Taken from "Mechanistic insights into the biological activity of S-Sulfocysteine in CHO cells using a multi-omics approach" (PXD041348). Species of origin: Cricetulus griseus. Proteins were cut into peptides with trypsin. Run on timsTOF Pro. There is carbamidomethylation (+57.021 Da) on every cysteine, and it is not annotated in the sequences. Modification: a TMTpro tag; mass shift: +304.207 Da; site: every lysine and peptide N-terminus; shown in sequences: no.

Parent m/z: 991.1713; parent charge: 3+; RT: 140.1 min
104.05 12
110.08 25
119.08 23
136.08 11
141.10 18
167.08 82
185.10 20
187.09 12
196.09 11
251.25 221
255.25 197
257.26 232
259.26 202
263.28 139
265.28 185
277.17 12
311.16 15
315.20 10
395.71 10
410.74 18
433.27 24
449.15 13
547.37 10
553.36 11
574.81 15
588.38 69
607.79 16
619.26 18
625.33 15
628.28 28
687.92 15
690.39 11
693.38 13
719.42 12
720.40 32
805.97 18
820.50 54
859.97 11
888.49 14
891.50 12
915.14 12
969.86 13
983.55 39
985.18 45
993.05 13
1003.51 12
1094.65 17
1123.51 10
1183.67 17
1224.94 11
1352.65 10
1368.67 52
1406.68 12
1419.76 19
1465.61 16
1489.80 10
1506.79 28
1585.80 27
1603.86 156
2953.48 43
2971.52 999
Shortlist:
* QWTSMMEGLPSVATQEATMHK | very high, 99%
Chemical formula: C116[13C]14H209N29[15N]4O39S3
Precursor error: +0.7 ppm
Cleavages seen: 11 of 20
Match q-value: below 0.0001
Observed mass: 2970.492 Da
Residues whose order the peaks leave open: W2-T3, S4-L9, V12-A13, Q15-E16, H20-K21
Annotation: y2 at 588.38, y3 at 719.42, y4 2+ at 410.74, y5 at 891.50, y7 2+ at 574.81, y8 2+ at 625.33, y10 at 1419.76, y11 at 1506.79, y12 at 1603.86, b1 at 433.27, b3 at 720.40, b9 at 1368.67, y6-NH3 at 1003.51, precursor-H2O 3+ at 985.18, imm M at 104.05